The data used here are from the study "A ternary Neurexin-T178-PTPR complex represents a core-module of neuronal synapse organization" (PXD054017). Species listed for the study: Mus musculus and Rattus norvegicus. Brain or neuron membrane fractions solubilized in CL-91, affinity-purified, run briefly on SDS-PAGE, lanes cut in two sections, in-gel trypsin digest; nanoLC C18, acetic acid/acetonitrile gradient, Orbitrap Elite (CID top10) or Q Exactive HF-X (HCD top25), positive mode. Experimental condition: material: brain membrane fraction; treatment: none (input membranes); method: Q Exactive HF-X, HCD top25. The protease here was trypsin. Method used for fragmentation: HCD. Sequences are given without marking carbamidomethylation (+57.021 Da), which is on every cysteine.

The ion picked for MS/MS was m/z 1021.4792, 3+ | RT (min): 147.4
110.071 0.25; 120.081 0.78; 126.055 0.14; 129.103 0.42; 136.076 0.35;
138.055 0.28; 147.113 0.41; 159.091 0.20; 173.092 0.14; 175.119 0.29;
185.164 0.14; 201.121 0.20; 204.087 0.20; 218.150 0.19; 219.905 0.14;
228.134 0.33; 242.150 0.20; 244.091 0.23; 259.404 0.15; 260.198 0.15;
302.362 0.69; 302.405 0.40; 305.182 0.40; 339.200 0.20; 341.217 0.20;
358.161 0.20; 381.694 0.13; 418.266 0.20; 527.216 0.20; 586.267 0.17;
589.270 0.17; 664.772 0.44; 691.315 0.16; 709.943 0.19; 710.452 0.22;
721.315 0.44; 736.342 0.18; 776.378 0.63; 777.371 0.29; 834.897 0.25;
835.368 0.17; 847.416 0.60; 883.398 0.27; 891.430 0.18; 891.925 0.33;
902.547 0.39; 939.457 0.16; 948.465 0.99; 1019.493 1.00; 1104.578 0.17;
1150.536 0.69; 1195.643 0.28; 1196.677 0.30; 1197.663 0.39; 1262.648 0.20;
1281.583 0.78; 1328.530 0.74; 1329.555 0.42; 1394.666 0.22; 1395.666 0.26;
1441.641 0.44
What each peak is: {"147.113": "y1 +K", "218.150": "y2 +A", "305.182": "y3 +S", "418.266": "y4 +L", "776.378": "y7 +NED", "847.416": "y8 +A", "948.465": "y9 +T", "1019.493": "y10 +A", "1150.536": "y11 +M", "1281.583": "y12 +M", "1394.666": "y13 +I", "589.270": "b5", "736.342": "b6 +F", "883.398": "b7 +F", "1328.530": "b12", "664.772": "b12++", "1441.641": "b13 +L", "721.315": "b13++", "834.897": "b15++ +VQ", "891.430": "b16++ +I", "129.103": "y1-H2O", "201.121": "y2-NH3", "173.092": "int. AT", "228.134": "int. VQ", "242.150": "int. QI", "244.091": "int. NE", "341.217": "int. LVQ", "358.161": "int. EDL", "120.081": "immonium F", "777.371": "y7 isotope", "891.925": "b16++ isotope", "1329.555": "b12 isotope", "1395.666": "y13 isotope"}
ID: KAMEEFFSDGGELVQIMMATANEDLSAK (very strong, 99%)
Mods: none | Molecular formula: C131H208N32O46S3 | Mass error: +2.5 ppm | Cleavages seen: 16 of 27 | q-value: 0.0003